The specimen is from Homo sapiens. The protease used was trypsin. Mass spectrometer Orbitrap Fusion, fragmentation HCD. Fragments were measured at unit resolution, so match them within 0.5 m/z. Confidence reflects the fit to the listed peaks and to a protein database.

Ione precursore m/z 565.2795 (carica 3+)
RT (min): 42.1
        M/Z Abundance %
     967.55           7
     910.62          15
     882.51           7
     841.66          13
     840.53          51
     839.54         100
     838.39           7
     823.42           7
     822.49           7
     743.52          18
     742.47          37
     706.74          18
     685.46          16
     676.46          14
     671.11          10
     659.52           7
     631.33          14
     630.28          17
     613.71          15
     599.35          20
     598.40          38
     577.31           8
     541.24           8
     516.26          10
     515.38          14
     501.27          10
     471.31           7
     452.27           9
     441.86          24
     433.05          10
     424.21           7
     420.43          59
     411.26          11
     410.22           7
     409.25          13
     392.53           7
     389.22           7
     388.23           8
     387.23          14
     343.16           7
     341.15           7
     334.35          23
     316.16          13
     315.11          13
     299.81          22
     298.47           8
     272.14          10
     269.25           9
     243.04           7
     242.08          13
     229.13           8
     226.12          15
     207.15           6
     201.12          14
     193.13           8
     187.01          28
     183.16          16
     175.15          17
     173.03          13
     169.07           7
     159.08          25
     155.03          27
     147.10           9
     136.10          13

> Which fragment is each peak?
175.15 y1, 388.23 y3, 501.27 y4, 598.40 y5, 299.81 y5++, 685.46 y6, 343.16 y6++, 742.47 y7, 839.54 y8, 420.43 y8++, 910.62 y9, 967.55 y10, 187.01 b2, 316.16 b3, 387.23 b4, 630.28 b6, 822.49 y8-NH3, 169.07 b2-H2O, 838.39 b9-NH3, 159.08 a2, 599.35 y5 isotope, 743.52 y7 isotope, 840.53 y8 isotope

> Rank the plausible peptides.
- DAEAENPGAPGSPLNVR, 0.99

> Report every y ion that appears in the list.
y1, y3, y4, y5, y6, y7, y8, y9 and y10.